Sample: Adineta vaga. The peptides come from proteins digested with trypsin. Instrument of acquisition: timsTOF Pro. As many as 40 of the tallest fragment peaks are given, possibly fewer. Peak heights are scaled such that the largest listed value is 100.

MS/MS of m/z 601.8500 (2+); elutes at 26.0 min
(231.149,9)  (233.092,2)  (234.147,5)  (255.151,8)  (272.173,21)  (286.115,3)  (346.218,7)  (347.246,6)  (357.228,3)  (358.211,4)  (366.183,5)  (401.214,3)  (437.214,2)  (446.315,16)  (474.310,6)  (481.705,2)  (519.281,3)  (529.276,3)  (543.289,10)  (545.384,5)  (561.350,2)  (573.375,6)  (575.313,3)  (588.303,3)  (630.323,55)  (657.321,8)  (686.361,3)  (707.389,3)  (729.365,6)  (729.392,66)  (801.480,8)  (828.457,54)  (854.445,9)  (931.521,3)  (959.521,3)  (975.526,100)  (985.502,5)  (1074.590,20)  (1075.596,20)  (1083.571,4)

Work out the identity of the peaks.
272.17 y(2) +PR, 401.21 y(3) +E, 543.29 y(5) +AA, 630.32 y(6) +S, 729.39 y(7) +V, 828.46 y(8) +V, 975.53 y(9) +F, 1074.59 y(10) +V, 474.31 b(4), 573.38 b(5) +V, 931.52 b(9), 357.23 b(3)-18, 358.21 b(3)-17, 347.25 a(3), 446.32 a(4), 545.38 a(5), 1075.60 y(10)+i

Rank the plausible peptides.
KVFVVSAAEPR (prob. 0.99)

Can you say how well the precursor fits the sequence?
We calculate m/z 601.8482, so the error is +2.9 ppm.

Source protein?
Aspartate--tRNA ligase, cytoplasmic (EDS130_LOCUS21178, A0A814QS30, Adineta ricciae), residues 143 to 153; number of other genes with the same peptide: 1.